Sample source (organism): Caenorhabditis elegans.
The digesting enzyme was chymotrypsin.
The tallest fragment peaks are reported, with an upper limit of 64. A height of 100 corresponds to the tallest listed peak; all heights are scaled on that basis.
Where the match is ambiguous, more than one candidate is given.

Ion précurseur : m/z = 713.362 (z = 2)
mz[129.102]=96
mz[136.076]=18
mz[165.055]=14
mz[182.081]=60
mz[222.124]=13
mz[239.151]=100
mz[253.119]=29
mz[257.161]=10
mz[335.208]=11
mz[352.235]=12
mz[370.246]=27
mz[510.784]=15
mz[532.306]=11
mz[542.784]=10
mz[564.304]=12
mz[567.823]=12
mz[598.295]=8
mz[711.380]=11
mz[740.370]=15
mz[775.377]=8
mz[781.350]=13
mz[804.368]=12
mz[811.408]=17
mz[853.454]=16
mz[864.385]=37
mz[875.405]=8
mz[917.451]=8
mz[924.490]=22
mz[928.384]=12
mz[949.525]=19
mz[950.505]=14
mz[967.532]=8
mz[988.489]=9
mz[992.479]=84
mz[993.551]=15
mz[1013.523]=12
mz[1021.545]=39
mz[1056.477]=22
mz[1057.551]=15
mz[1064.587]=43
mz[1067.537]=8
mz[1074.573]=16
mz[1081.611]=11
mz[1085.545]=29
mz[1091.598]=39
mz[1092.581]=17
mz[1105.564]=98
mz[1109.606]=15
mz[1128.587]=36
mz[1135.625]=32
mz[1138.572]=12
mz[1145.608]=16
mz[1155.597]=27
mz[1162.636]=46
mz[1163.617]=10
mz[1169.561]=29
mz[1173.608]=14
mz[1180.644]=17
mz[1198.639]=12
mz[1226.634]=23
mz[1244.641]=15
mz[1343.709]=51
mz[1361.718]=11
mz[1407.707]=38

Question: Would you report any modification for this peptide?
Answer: Yes. Modification entry: oxidation on M5.

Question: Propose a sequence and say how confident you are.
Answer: QKIKM[+15.9949]RDDAAAY
Chance of being right: 99%
Other contenders: none

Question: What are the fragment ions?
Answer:
136.076,immonium Y
182.081,y1
239.151,b2-H2O
253.119,y2
257.161,b2
352.235,b3-H2O
370.246,b3
542.784,b9-H2O 2+
781.350,y7
864.385,y8-CH4SO
928.384,y8
967.532,b8-CH4SO
992.479,y9-CH4SO
1013.523,b8-H2O
1056.477,y9
1085.545,b9-NH3
1105.564,y10-CH4SO
1109.606,b10-CH4SO
1145.608,a10
1155.597,b10-H2O
1169.561,y10
1173.608,b10
1180.644,b11-CH4SO
1226.634,b11-H2O
1244.641,b11

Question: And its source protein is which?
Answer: Small ribosomal subunit protein eS6 (rps-6, Q9NEN6), residues 198 to 209.

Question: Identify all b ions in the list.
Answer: b2, b3, b10 and b11.

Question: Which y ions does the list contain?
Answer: y1, y2, y7, y8, y9 and y10.